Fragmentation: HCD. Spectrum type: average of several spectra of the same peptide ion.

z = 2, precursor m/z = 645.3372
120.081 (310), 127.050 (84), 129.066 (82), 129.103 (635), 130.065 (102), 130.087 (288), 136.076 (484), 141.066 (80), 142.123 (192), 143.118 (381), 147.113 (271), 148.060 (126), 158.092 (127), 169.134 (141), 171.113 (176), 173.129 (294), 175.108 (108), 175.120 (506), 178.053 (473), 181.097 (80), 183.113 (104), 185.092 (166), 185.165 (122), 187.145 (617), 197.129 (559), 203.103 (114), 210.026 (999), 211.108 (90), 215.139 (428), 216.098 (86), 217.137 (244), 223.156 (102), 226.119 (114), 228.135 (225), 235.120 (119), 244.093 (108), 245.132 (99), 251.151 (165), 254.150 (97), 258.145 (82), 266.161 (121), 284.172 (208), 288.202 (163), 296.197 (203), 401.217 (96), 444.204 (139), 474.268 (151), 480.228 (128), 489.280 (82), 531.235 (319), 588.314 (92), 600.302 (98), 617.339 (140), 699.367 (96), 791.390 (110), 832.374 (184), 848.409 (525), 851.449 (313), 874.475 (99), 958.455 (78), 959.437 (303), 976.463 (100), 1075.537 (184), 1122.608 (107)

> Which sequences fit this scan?
ITVQGFISC[+57.0215]HK
Confidence: 0.99
Next best: none

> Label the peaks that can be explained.
y_1 +K 147.113 | y_2 +H 284.172 | y_3 +C[+57.0215] 444.204 | y_4 +S 531.235 | y_6 +FI 791.390 | y_7 +G 848.409 | y_8 +Q 976.463 | y_9 +V 1075.537 | b_2 +IT 215.139 | y_1-H2O 129.103 | y_1-NH3 130.087 | y_2-H2O 266.161 | y_8-H2O 958.455 | y_8-NH3 959.437 | y_8-NH3++ 480.228 | b_2-H2O 197.129 | b_3-H2O 296.197 | a_2 187.145 | imm(F) 120.081

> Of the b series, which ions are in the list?
b2.

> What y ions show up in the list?
y1, y2, y3, y4, y6, y7, y8 and y9.

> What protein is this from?
Replication restart protein PriB (priB, P07013), residues 72 to 82.

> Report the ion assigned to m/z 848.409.
You are looking at y_7 at m/z 848.409, which corresponds to the last 7 residues (GFISCHK), charge 1+.